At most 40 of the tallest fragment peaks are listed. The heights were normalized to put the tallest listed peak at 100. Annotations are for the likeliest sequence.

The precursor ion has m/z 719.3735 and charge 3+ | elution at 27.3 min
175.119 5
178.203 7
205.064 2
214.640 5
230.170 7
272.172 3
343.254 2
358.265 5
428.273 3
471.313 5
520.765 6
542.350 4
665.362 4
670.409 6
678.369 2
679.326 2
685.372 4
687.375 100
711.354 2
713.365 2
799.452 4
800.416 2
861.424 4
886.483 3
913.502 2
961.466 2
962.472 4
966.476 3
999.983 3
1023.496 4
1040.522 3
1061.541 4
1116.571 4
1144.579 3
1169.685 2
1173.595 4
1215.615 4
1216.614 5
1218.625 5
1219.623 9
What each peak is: 175.119 y1, 272.172 y2, 428.273 y3, 214.640 y3²⁺, 1040.522 y10, 520.765 y10²⁺, 679.326 y13²⁺, 343.254 b1, 471.313 b2, 542.350 b3, 670.409 b4, 799.452 b5, 886.483 b6, 1116.571 b8, 1173.595 b9, 711.354 y6-NH3, 966.476 y9-NH3, 1023.496 y10-NH3, 713.365 parent-H2O³⁺, 230.170 cleaved tag
Plausible peptides: {"[TMT6plex]-LQAQESTEGPGTGQDRPR": "strong"}
PTMs: a TMT 6/10/11-plex tag on the N-terminus; Molecular formula: C85[13C]4H147N28[15N]O33; Mass error: +7.7 ppm; Bond coverage: 11 of 17; Neutral mass: 2155.099 Da; Specificity: one end was not made by the enzyme; Order not shown by the fragments: T7-E8, P10-D15

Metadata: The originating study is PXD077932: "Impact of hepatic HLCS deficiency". Source species: Mus musculus. Conditions of this sample: run type: fraction series; material: liver; genotype: Hlcs floxed; time: 24 h fasted; tmt mix: eGFP-injected control and iCre-injected Hlcs liver knockout; fraction: 11. Enzyme: trypsin. Instrument = Orbitrap Fusion Lumos; fragmentation = HCD.